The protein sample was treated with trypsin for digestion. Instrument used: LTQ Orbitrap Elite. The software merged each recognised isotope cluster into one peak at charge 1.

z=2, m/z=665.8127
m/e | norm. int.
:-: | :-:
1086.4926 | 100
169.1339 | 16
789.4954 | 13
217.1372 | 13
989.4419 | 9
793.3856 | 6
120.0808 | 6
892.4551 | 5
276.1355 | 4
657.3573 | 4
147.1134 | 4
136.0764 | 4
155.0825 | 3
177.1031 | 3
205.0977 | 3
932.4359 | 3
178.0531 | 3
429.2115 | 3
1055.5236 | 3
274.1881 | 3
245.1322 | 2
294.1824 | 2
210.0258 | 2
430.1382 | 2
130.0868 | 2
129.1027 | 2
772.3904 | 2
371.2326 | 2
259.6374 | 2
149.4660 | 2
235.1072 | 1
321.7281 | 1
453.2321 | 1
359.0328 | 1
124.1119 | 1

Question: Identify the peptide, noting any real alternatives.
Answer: LMPGC[Carbamidomethyl]DYSLFK
ID confidence: 99%

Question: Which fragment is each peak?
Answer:
| m/z | ion |
|---|---|
| 1086.4926 | y9 |
| 217.1372 | a2 |
| 989.4419 | y8 |
| 120.0808 | F immonium |
| 657.3573 | y5 |
| 147.1134 | y1 |
| 136.0764 | Y immonium |
| 155.0825 | internal PG |
| 245.1322 | b2 |
| 294.1824 | y2 |
| 430.1382 | internal PGC[Carbamidomethyl]D |
| 130.0868 | y1-NH3 |
| 129.1027 | y1-H2O |
| 772.3904 | y6 |

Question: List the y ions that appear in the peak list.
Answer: y1, y2, y5, y6, y8 and y9.